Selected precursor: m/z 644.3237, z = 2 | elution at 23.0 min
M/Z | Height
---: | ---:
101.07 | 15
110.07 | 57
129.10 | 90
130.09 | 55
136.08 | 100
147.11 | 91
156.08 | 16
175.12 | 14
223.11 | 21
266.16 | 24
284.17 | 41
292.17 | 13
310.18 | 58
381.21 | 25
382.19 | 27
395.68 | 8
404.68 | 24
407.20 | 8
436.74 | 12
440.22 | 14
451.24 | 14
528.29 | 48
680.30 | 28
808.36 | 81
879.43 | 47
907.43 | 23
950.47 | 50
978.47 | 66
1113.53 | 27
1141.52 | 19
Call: SYRSGEQVAYK (confidence 0.99)
Chemical formula: C56H86N16O19
Theoretical neutral mass: 1286.6255 Da
Error: +5.7 ppm
Matched intensity: 76%
Protein match: Complement factor H (CFH, F7E3H8)
Protein's organism: Equus caballus
Termini: one end was not made by the enzyme
Stretches of unproven order: S1-R3, S4-E6
Identified fragments:
- immonium Q, 101.07
- y1-H2O, 129.10
- y1-NH3, 130.09
- immonium Y, 136.08
- y1, 147.11
- a2, 223.11
- y2-H2O, 292.17
- y2, 310.18
- y3, 381.21
- b7-H2O 2+, 395.68
- b7 2+, 404.68
- b3, 407.20
- b6, 680.30
- b7, 808.36
- a8, 879.43
- b8, 907.43
- a9, 950.47
- b9, 978.47
- a10, 1113.53
- b10, 1141.52

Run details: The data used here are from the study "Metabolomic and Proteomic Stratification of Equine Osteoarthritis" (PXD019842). The analysed material came from Equus caballus. Conditions of this sample: material: synovial fluid; extract: ProteoMiner depleted. Peptides were produced with trypsin as the protease. The experiment used Q Exactive as its mass spectrometer.